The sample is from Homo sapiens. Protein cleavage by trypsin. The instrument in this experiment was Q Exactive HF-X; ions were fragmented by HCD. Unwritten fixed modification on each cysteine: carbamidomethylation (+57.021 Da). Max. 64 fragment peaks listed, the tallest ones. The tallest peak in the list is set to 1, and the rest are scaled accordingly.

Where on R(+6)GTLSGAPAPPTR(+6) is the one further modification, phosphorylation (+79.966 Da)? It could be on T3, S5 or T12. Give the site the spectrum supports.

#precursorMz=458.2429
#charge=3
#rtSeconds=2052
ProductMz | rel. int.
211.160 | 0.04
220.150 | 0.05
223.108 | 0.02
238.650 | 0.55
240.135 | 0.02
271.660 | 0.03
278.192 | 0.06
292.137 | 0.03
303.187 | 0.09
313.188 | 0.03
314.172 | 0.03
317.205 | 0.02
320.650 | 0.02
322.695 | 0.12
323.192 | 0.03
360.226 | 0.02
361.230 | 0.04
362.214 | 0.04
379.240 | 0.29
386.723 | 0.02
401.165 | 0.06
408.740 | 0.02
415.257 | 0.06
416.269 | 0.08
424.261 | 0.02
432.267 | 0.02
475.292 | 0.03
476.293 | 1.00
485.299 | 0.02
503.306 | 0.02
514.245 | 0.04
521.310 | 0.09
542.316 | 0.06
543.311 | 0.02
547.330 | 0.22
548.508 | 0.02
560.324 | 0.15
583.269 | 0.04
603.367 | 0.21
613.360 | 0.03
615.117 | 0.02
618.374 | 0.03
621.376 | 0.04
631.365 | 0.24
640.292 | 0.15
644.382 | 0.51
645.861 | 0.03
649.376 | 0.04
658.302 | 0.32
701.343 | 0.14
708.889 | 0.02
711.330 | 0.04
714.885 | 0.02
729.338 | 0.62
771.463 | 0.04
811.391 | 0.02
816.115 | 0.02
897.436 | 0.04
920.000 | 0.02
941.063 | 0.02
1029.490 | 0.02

The peptide is R(+6)GT(ph)LSGAPAPPTR(+6); the site is T3. Modification at T3 explains b3 at 401.165 and b4 at 514.245; modification at S5 does not. Looking at y4²⁺ at 238.650, y4 at 476.293 and b7 at 729.338, the match is with T3, not with T12.

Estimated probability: 0.99
Labelled peaks: y3 = 379.24; y4 = 476.29; y4²⁺ = 238.65; y5 = 547.33; y6 = 644.38; y6²⁺ = 322.70; y8²⁺ = 386.72; b2 = 220.15; b3 = 401.17; b4 = 514.25; b6 = 658.30; b7 = 729.34; b9 = 897.44; y3-H2O = 361.23; y3-NH3 = 362.21; b3-H3PO4 = 303.19; b4-H3PO4 = 416.27; b5-H3PO4 = 503.31; b5-H2O = 583.27; b5-H2O²⁺ = 292.14; b6-H3PO4 = 560.32; b6-H2O = 640.29; b6-H2O²⁺ = 320.65; b7-H3PO4 = 631.37; b7-H2O = 711.33; a7 = 701.34; APA internal = 240.14